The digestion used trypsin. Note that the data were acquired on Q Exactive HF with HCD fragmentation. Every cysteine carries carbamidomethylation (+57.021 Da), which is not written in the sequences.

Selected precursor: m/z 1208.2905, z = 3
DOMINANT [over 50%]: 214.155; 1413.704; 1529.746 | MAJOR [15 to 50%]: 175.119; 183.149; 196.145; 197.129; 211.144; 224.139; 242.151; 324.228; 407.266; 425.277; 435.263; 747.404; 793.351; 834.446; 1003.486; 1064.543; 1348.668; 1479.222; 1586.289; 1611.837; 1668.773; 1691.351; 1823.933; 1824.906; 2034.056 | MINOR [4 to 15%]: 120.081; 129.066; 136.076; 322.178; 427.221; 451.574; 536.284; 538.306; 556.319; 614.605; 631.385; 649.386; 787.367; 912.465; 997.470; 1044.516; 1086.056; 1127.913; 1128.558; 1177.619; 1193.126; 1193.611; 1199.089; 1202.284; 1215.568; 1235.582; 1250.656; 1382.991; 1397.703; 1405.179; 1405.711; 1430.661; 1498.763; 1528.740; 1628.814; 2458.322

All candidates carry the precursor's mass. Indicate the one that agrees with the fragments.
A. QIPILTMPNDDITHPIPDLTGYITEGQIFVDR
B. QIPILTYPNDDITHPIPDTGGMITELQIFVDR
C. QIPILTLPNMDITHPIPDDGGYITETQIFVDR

The peptide is QIPILTMPNDDITHPIPDLTGYITEGQIFVDR (A).

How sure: 99%
Ions assigned: 120.081 F immonium, 136.076 Y immonium, 175.119 y1, 183.149 internal-IP-CO, 211.144 internal-IP, 214.155 a2, 224.139 b2-H2O, 242.151 b2, 322.178 b3-NH3, 324.228 internal-IPI, 425.277 internal-PILT, 427.221 internal-PDLT, 435.263 b4-NH3, 536.284 y4, 556.319 internal-PILTM, 649.386 b6-NH3, 834.446 y7, 912.465 y16++, 1064.543 y9, 1086.056 y19++, 1127.913 y30+++, 1177.619 y10, 1193.126 y21++, 1202.284 parent-H2O+++, 1250.656 y22++, 1397.703 y12, 1405.179 y25-NH3++, 1413.704 y25++, 1479.222 y26++, 1498.763 y13, 1529.746 y27++, 1586.289 y28++, 1611.837 y14, 1691.351 y30++, 1823.933 y16, 2034.056 y18